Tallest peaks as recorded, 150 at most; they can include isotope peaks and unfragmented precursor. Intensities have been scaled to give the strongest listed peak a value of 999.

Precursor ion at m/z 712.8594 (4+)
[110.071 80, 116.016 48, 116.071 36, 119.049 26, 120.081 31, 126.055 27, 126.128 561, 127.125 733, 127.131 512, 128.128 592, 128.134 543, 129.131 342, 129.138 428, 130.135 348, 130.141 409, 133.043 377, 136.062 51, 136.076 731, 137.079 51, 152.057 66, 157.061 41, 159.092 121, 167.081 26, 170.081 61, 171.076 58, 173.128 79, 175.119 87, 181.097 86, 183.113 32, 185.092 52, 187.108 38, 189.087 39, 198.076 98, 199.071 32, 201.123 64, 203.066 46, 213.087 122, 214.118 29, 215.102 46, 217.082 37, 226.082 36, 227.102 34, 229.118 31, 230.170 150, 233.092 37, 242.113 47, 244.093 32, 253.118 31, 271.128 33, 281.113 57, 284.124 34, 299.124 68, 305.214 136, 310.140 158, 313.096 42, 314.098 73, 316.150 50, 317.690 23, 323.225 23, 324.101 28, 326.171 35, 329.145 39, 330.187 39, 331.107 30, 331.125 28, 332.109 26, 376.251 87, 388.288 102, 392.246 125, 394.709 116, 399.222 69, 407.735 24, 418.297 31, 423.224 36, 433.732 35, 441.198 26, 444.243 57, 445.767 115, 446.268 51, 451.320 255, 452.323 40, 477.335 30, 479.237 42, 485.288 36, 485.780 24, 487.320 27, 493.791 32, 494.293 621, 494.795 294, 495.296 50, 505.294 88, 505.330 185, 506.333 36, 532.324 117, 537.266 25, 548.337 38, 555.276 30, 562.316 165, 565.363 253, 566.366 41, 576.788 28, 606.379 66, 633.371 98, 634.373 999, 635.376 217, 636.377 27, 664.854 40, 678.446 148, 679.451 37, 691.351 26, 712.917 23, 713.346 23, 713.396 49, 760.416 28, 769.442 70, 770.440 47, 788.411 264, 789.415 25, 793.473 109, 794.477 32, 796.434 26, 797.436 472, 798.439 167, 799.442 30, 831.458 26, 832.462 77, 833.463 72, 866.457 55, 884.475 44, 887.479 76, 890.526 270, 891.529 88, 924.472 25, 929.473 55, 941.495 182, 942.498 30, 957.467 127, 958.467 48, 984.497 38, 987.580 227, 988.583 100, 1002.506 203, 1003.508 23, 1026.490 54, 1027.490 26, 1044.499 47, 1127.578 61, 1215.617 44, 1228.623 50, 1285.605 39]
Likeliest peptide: [TMTpro]-SLEYC[Carbamidomethyl]STASIDSENPPDLNK[TMTpro]
P(correct): 99%
PTMs: a TMTpro tag on the N-terminus, carbamidomethylation on C5 and a TMTpro tag on K20; Molecular formula: C109[13C]14H196N26[15N]4O44S; Calculated mass: 2847.4093 Da; Share of listed intensity explained: 74%; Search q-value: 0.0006; Species: Homo sapiens; Measured neutral mass: 2847.408 Da; Residues whose order the peaks leave open: T7-N14
Peak labels: 451.320 y1 +K[TMTpro], 565.363 y2 +N, 678.446 y3 +L, 793.473 y4 +D, 890.526 y5 +P, 445.767 y5 2+, 987.580 y6 +P, 494.293 y6 2+, 1026.490 y16 2+, 392.246 b1 +[TMTpro]-S, 505.330 b2 +L, 634.373 b3 +E, 797.436 b4 +Y, 957.467 b5 +C[Carbamidomethyl], 1044.499 b6 +S, 548.337 y2-NH3, 485.288 y6-H2O 2+, 485.780 y6-NH3 2+, 487.320 b2-H2O, 1285.605 b9-H2O, 477.335 a2, 606.379 a3, 769.442 a4, 929.473 a5, 171.076 internal ST-H2O, 173.128 internal SI-CO, 183.113 internal SI-H2O, 185.092 internal PD-CO, 189.087 internal ST, 199.071 internal SE-H2O, 201.123 internal SI, 203.066 internal DS, 213.087 internal PD, 217.082 internal SE, 226.082 internal EN-H2O, 229.118 internal ID, 244.093 internal EN, 310.140 internal PPD, 314.098 internal DSE-H2O, 316.150 internal SID, 324.101 internal YC[Carbamidomethyl], 326.171 internal PDL, 331.125 internal SEN, 332.109 internal DSE, 423.224 internal PPDL, 537.266 internal PPDLN, 133.043 immonium C(cam), 136.076 immonium Y, 305.214 whole tag, 126.128 tag reporter, 127.125 tag reporter, 127.131 tag reporter, 128.128 tag reporter, 128.134 tag reporter, 129.131 tag reporter, 129.138 tag reporter, 130.135 tag reporter, 130.141 tag reporter, 137.079 immonium Y M+1, 446.268 y5 2+ M+1, 452.323 y1 M+1, 494.795 y6 2+ M+1, 495.296 y6 2+ M+2, 506.333 b2 M+1, 566.366 y2 M+1, 635.376 b3 M+1, 636.377 b3 M+2, 679.451 y3 M+1, 770.440 a4 M+1, 794.477 y4 M+1, 798.439 b4 M+1, 799.442 b4 M+2, 891.529 y5 M+1, 958.467 b5 M+1, 988.583 y6 M+1

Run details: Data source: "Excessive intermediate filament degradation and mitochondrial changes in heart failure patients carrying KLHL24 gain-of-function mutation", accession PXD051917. Species: Homo sapiens. The proteins had been digested by trypsin. Fragmentation was carried out by HCD, with Orbitrap Exploris 480 as the instrument.